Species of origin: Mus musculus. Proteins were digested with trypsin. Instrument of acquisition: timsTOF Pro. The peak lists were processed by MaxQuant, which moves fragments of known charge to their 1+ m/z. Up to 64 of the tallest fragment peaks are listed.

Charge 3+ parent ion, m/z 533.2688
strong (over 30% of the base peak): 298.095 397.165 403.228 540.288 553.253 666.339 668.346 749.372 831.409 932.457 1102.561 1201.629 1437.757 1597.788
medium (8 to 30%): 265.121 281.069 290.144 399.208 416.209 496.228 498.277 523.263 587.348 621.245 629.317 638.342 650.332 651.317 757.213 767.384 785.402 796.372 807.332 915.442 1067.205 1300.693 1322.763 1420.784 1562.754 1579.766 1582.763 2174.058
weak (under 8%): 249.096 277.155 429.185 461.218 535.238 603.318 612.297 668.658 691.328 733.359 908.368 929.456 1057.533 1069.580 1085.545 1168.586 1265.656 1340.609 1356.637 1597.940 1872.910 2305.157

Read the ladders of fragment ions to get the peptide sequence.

The neutral mass is 1596.785 Da for the 3+ precursor at m/z 533.2688.

y series, reading in from the C-terminus, initial value water plus a proton (19.018):
y2 290.144: +271.126 = a gap, perhaps D + R
y3 403.228: +113.084 = L/I
y4 540.288: +137.060 = H
y5 668.346: +128.058 = Q
y6 831.409: +163.063 = Y
y7 932.457: +101.048 = T
y9 1102.561: +170.104 = a gap, perhaps A + V, or G + L/I
y10 1201.629: +99.068 = V
y11 1300.693: +99.064 = V
y12 1437.757: +137.064 = H
What remains between the final y ion and the whole peptide (MH+)? 160.03 = C(+57.02)

Beginning at a proton (1.007), read the b ions from the N-terminus:
b2 298.095: +297.088 = a gap, perhaps C(+57.02) + H
b3 397.165: +99.070 = V
b4 496.228: +99.063 = V
b5 553.253: +57.025 = G
b6 666.339: +113.086 = L/I
b7 767.384: +101.045 = T

What the steps support is C[Carbamidomethyl]HVVGLTYQHL<gap 271.126>; they leave the rest open. L is written for L/I.

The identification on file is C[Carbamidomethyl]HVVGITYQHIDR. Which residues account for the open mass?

DR weighs 271.128, for the gap of 271.126.
Total: 1596.783 Da calculated, 1596.785 Da from the precursor.

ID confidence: 0.99
Peak assignments: 290.14 y2 | 298.10 b2 | 397.17 b3 | 403.23 y3 | 416.21 y6^2 | 429.19 internal YQH | 496.23 b4 | 523.26 y4-NH3 | 535.24 b5-H2O | 540.29 y4 | 553.25 b5 | 638.34 a6 | 650.33 y5-H2O | 651.32 y5-NH3 | 666.34 b6 | 668.35 y5 | 749.37 b7-H2O | 767.38 b7 | 831.41 y6 | 932.46 y7 | 1085.55 y9-NH3 | 1102.56 y9 | 1201.63 y10 | 1300.69 y11 | 1437.76 y12 | 1597.79 precursor